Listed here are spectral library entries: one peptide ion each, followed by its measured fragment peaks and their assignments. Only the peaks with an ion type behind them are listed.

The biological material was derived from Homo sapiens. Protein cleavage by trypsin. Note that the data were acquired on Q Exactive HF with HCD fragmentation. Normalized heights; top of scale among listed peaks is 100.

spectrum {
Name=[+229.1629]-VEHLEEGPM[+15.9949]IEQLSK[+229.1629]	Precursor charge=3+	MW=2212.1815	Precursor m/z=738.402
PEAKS
110.0716: 22.5 "H immonium"
230.1703: 68.4 "cleaved tag"
243.1340: 6.1 "internal LE"
245.0954: 22.0 "internal PM[+15.9949]"
298.1034: 5.6 "internal EEG-H2O"
298.1736: 37.1 "b3++"
301.2436: 11.2 "a1"
302.1169: 8.3 "internal GPM[+15.9949]"
316.1139: 6.2 "internal EEG"
329.2384: 16.7 "b1"
354.7155: 14.2 "b4++"
376.2756: 40.9 "y1"
419.2370: 27.0 "b5++"
430.2862: 7.0 "a2"
458.2810: 59.5 "b2"
463.3076: 96.3 "y2"
474.7528: 4.7 "b6-H2O++"
483.7585: 18.0 "b6++"
503.2639: 24.0 "b7-H2O++"
512.2692: 54.3 "b7++"
551.7903: 10.1 "b8-H2O++"
560.7957: 48.6 "b8++"
567.3456: 22.8 "a3"
576.3922: 51.8 "y3"
595.3403: 100.0 "b3"
625.3087: 5.1 "b9-H2O++"
634.3133: 15.7 "b9++"
680.4299: 10.3 "a4"
686.4410: 6.9 "y4-H2O"
687.4227: 22.5 "y4-NH3"
704.4503: 35.9 "y4"
708.4240: 35.1 "b4"
809.4719: 7.6 "a5"
815.4829: 12.5 "y5-H2O"
833.4929: 37.6 "y5"
837.4668: 35.5 "b5"
938.5130: 7.3 "a6"
946.5772: 11.5 "y6"
966.5103: 23.2 "b6"
1023.5314: 24.2 "b7"
}
Conf.: near certain, 99%

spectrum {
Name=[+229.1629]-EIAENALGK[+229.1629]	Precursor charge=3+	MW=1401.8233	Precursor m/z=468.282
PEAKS
157.1336: 2.3 "internal IA-CO"
158.0924: 2.7 "internal NA-CO"
185.1285: 1.2 "internal IA"
186.0872: 1.4 "internal NA"
201.0871: 2.6 "internal AE"
226.0822: 6.1 "internal EN-H2O"
230.1702: 20.7 "cleaved tag"
244.0928: 1.8 "internal EN"
297.1192: 1.2 "internal AEN-H2O"
315.1295: 1.0 "internal AEN"
331.2176: 5.6 "a1"
359.2125: 29.0 "b1"
376.2756: 10.6 "y1"
433.2970: 100.0 "y2"
444.3016: 7.6 "a2"
472.2968: 37.6 "b2"
515.3392: 4.0 "a3"
543.3340: 47.0 "b3"
546.3812: 23.8 "y3"
617.4183: 3.5 "y4"
644.3811: 9.1 "a4"
672.3763: 46.2 "b4"
758.4242: 8.0 "a5"
768.4088: 1.0 "b5-H2O"
769.3911: 1.6 "b5-NH3"
786.4192: 40.4 "b5"
829.4626: 3.6 "a6"
840.4274: 1.3 "b6-NH3"
857.4568: 7.0 "b6"
}
Conf.: near certain, 99%

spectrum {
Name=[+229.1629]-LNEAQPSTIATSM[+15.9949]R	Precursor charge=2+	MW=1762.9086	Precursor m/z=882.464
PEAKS
112.0872: 5.2 "R-NH3 immonium"
158.0926: 10.5 "y1-NH3"
175.1190: 28.2 "y1"
230.1704: 100.0 "cleaved tag"
258.1561: 5.7 "y2-CH4SO"
268.1293: 15.5 "internal PST-H2O"
286.1397: 4.7 "internal PST"
315.1297: 3.7 "internal NEA"
315.2592: 28.8 "a1"
343.2540: 36.1 "b1"
345.1881: 4.6 "y3-CH4SO"
429.3022: 5.3 "a2"
446.2352: 5.1 "y4-CH4SO"
457.2972: 23.2 "b2"
517.2731: 8.1 "y5-CH4SO"
558.3454: 26.2 "a3"
586.3401: 54.4 "b3"
629.3818: 10.1 "a4"
630.3566: 4.0 "y6-CH4SO"
657.3769: 42.5 "b4"
757.4409: 19.7 "a5"
785.4355: 73.5 "b5"
850.4624: 54.1 "precursor-CH4SO++"
850.9639: 77.5 "precursor-CH4SO++ isotope"
915.4890: 49.1 "y9-CH4SO"
969.5190: 5.5 "b7"
1043.5455: 10.2 "y10-CH4SO"
1052.5576: 9.5 "b8-H2O"
1070.5669: 11.3 "b8"
1114.5853: 20.0 "y11-CH4SO"
1183.6536: 4.9 "b9"
1243.6293: 8.4 "y12-CH4SO"
1254.6886: 4.5 "b10"
1357.6714: 19.7 "y13-CH4SO"
}
Conf.: near certain, 99%